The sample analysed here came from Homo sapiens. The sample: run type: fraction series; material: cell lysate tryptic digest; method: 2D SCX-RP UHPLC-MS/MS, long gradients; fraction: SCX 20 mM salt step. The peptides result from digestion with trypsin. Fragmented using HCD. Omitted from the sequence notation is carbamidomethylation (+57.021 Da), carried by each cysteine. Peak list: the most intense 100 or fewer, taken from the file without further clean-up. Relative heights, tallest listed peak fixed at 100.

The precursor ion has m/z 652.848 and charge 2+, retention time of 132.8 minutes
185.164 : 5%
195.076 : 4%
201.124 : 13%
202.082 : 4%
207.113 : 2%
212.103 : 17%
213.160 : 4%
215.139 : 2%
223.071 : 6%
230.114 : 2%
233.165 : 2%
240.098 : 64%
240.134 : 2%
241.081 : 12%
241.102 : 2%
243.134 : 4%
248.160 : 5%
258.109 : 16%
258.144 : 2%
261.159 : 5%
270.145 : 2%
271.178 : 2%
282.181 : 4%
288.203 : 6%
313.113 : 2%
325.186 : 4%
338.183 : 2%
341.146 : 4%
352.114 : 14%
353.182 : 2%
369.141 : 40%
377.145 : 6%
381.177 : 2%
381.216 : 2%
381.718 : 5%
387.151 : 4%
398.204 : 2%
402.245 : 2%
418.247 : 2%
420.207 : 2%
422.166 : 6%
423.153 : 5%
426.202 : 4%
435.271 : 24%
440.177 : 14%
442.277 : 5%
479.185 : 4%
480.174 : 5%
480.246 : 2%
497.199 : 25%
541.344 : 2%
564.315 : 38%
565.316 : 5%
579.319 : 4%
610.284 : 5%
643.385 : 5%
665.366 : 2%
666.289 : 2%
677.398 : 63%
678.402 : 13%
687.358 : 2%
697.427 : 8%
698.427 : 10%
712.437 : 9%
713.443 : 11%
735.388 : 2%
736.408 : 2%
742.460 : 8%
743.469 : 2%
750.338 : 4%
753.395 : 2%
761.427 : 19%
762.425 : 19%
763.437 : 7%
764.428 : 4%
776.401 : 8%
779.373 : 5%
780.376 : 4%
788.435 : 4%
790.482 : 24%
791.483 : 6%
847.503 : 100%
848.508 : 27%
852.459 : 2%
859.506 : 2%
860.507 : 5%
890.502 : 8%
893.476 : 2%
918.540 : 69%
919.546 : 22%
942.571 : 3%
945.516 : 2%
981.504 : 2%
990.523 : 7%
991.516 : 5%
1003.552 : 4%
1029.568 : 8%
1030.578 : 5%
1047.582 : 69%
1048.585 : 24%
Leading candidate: EQEAGLLQ[+0.9840]FLR, probability 99%
Cleavages seen: 8 of 10
Fragment ions: 215.139 is int LQ[+0.9840]-CO | 230.114 is a(2)+ | 233.165 is int FL-CO | 240.098 is b(2)-H2O+ | 241.081 is b(2)-NH3+ | 241.102 is b(2)-H2O+ isotope | 243.134 is int LQ[+0.9840] | 258.109 is b(2)+ | 261.159 is int FL | 271.178 is y(2)-NH3+ | 288.203 is y(2)+ | 369.141 is b(3)-H2O+ | 387.151 is b(3)+ | 418.247 is y(3)-NH3+ | 435.271 is y(3)+ | 440.177 is b(4)-H2O+ | 497.199 is b(5)-H2O+ | 564.315 is y(4)+ | 565.316 is y(4)+ isotope | 579.319 is y(10)-H2O++ | 610.284 is b(6)-H2O+ | 677.398 is y(5)+ | 678.402 is y(5)+ isotope | 790.482 is y(6)+ | 791.483 is y(6)+ isotope | 847.503 is y(7)+ | 848.508 is y(7)+ isotope | 918.540 is y(8)+ | 919.546 is y(8)+ isotope | 1029.568 is y(9)-H2O+ | 1030.578 is y(9)-H2O+ isotope | 1047.582 is y(9)+ | 1048.585 is y(9)+ isotope